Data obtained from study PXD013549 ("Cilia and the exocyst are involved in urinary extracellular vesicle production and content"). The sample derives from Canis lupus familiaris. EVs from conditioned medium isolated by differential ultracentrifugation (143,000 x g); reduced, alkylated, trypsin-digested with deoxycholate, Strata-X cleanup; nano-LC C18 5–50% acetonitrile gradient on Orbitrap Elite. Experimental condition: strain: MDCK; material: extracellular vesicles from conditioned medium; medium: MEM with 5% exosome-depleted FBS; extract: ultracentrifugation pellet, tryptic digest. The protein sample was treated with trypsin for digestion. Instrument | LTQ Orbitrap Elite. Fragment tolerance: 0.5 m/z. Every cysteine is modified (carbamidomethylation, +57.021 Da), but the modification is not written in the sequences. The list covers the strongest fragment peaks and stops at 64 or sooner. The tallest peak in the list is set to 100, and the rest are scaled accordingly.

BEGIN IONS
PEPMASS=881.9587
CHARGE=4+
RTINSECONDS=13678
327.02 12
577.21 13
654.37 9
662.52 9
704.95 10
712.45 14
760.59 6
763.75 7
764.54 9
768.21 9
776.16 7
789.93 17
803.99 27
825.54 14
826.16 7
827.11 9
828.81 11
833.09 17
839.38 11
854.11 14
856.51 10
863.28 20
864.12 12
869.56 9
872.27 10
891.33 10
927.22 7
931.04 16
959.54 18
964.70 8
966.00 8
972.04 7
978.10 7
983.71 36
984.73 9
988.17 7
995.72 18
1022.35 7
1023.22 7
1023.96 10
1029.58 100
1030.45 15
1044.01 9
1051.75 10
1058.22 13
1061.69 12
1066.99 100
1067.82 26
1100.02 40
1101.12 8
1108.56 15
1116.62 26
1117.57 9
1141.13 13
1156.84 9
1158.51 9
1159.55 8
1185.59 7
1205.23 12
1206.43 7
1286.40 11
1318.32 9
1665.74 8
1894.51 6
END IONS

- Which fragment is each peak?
  y9 at 959.54 | y11 at 1158.51 | y13 at 1286.40 | y14++ at 712.45 | y15++ at 776.16 | y16++ at 833.09 | y19++ at 995.72 | y22++ at 1156.84 | y23++ at 1205.23 | y23+++ at 803.99 | y29+++ at 983.71 | y30+++ at 1029.58 | y31+++ at 1066.99 | y32+++ at 1100.02 | b3 at 327.02 | b5 at 577.21 | b8 at 891.33 | b11 at 1116.62 | b20++ at 1051.75 | b23+++ at 789.93 | a12 at 1185.59 | b18++ or y27+++ at 931.04 | b11 isotope at 1117.57 | y11 isotope at 1159.55

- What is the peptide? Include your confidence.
  #1 NLVLHSARPGAPPPQPLDLQHGAQAGANTRPCPS: near certain